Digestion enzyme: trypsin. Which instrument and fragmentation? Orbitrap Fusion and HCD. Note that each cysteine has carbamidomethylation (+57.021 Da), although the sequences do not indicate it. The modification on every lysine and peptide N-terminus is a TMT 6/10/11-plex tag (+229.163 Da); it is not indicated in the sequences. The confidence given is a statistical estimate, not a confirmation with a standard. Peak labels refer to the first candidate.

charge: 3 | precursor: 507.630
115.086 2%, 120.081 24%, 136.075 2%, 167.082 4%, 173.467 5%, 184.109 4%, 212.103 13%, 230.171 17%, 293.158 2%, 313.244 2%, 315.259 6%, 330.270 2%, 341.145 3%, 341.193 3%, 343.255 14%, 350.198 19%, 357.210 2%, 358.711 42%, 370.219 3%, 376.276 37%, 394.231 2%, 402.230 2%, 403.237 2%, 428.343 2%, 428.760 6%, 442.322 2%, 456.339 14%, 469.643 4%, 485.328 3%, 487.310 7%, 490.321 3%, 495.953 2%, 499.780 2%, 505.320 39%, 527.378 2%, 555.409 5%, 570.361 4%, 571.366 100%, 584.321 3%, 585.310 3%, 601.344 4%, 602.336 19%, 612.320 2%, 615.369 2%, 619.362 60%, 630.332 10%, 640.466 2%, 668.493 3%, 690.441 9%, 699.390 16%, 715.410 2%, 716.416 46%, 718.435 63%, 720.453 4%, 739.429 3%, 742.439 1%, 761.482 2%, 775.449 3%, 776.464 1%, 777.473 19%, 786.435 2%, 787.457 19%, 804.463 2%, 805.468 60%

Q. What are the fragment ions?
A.
b3	571.366
b4	718.435
b5	805.468
y3	619.362
y4	716.416
y4 2+	358.711
y2	505.320
y1	376.276
imm. F	120.081
b5-H2O	787.457
y3-NH3	602.336
y4-NH3 2+	350.198
a5	777.473
cleaved tag	230.171
y4-NH3	699.390
b1	343.255
b2	456.339
internal-PN	212.103
a4	690.441
y2-H2O	487.310
a1	315.259
internal-PN-CO	184.109
internal-PNE	341.145
a2	428.343
y5 2+	402.230

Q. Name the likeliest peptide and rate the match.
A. LIDFSPNEK, confident

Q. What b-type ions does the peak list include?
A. b1, b2, b3, b4 and b5.

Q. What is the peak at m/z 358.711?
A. The peak at m/z 358.711 is the ion y4 2+, which here means the last 4 residues (PNEK), charge 2+.